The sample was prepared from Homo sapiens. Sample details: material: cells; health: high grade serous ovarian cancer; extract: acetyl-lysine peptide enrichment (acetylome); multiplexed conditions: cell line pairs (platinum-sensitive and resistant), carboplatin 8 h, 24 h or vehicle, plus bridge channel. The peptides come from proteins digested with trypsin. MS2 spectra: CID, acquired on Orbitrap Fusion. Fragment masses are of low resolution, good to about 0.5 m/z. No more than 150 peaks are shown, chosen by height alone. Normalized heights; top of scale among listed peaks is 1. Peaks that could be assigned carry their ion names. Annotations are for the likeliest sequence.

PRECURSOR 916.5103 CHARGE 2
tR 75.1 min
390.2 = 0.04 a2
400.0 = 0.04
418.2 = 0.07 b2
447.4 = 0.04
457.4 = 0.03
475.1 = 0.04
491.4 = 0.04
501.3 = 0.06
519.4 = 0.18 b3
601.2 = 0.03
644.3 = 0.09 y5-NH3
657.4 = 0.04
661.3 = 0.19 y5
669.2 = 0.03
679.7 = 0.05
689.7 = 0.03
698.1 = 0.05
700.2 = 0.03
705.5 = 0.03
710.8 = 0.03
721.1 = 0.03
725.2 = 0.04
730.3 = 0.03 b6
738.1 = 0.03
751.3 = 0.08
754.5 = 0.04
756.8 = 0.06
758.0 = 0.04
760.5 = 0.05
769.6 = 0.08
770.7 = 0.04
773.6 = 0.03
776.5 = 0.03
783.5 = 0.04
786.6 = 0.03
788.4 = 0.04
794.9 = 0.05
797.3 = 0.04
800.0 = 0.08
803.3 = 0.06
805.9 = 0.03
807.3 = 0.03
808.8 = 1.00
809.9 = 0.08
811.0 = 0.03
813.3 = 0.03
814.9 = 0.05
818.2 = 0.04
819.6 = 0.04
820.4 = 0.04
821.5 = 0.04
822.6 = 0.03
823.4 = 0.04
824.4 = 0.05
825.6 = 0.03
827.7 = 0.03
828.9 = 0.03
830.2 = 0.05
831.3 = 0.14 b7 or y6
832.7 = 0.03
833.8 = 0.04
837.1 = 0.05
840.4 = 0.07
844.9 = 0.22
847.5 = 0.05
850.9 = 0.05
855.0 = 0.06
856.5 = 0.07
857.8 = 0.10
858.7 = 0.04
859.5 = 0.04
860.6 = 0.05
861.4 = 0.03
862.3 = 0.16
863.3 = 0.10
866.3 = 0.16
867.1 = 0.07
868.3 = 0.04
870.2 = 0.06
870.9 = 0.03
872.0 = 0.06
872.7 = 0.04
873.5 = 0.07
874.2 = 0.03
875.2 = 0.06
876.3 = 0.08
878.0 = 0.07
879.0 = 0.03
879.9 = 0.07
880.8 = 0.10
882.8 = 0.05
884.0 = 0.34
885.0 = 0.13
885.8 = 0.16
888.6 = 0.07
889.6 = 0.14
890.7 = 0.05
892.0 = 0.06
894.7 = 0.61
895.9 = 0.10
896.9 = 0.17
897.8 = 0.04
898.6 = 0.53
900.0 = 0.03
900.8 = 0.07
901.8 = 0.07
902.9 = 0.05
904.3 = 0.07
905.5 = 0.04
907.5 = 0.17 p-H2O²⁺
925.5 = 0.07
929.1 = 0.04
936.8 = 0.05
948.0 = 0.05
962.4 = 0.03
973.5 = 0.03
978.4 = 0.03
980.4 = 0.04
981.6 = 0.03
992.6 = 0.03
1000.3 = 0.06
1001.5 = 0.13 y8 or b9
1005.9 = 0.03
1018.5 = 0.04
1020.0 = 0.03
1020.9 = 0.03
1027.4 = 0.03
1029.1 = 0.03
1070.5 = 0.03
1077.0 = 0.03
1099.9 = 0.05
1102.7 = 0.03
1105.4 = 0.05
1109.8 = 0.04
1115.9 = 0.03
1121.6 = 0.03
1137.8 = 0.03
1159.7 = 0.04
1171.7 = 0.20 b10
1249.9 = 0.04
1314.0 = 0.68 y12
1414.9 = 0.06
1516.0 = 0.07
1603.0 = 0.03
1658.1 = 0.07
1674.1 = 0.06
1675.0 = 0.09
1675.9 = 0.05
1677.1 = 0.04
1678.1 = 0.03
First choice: [TMT6plex]-STTPGGTGIK[Acetyl]PFLER
Est. probability: 99%
Modifications: a TMT 6/10/11-plex tag on the N-terminus and acetylation on K10 | Formula: C79[13C]4H135N20[15N]O25 | Error: +1.0 ppm | Protein: Anillin (ANLN, Q9NQW6) | Precursor neutral mass: 1831.006 Da | Order not shown by the fragments: S1-T2, P4-G6, T7-K10, P11-R15